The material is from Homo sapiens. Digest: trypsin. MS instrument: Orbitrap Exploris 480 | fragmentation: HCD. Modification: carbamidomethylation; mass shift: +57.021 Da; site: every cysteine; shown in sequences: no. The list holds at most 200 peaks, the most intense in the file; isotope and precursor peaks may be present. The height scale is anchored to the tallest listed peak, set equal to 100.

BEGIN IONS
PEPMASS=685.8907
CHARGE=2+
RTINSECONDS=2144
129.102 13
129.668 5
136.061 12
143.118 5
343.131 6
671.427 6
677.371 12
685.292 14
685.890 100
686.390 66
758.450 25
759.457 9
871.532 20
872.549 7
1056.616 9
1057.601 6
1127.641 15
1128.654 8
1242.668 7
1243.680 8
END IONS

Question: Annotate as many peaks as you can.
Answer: 671.427: y6 | 758.450: y7 +S | 871.532: y8 +I | 1056.616: y10 +GQ | 1127.641: y11 +A | 1242.668: y12 +D | 677.371: precursor-NH3(2+) | 685.890: precursor(2+) | 686.390: precursor(2+) iso1 | 759.457: y7 iso1 | 1128.654: y11 iso1 | 1243.680: y12 iso1

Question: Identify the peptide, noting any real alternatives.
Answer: KDAGQISGLNVLR
Assignment confidence: 99%